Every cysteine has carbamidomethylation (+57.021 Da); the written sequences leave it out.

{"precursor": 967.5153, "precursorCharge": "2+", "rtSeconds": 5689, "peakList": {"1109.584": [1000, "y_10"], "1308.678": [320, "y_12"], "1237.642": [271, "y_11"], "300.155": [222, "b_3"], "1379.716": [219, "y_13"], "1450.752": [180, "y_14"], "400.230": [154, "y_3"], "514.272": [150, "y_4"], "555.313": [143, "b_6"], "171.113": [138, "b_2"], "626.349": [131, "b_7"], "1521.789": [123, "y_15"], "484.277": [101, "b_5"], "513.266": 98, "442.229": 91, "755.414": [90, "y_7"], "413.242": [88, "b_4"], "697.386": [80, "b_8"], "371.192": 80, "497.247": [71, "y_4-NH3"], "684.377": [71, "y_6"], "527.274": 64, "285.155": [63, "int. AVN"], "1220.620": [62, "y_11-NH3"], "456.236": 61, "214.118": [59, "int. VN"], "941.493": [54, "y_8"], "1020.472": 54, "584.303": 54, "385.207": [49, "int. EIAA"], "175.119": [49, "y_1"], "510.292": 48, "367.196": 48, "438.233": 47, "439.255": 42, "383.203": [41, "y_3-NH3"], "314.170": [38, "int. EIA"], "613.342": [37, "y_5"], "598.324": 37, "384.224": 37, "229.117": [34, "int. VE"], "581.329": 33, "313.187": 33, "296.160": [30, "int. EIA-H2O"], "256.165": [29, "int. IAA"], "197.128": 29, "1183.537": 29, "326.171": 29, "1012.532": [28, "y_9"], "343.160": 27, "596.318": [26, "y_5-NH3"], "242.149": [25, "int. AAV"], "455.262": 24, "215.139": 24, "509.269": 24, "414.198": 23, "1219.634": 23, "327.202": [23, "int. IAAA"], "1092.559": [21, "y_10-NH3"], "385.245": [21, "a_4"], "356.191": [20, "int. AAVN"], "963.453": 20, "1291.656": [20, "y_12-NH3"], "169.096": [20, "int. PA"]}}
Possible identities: {"AVEIAAAAQPAWAAVNPQR": "99%"}
Precursor mass error: -0.5 ppm | Protein: methylmalonate-semialdehyde dehydrogenase (CoA acylating) (mmsA, Q5LRC6) | Order taken from the database: A1-V2, P17-Q18

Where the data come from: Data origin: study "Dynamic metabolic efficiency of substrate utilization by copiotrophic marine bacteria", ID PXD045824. The study covers Alteromonas macleodii and Ruegeria pomeroyi DSS-3. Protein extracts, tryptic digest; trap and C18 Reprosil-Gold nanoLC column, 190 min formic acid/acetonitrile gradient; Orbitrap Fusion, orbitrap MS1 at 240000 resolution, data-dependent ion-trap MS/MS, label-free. Conditions of this sample: strain: DSS-3; material: cells; medium: glucose + acetate. Digest: trypsin. Instrument: Orbitrap Fusion.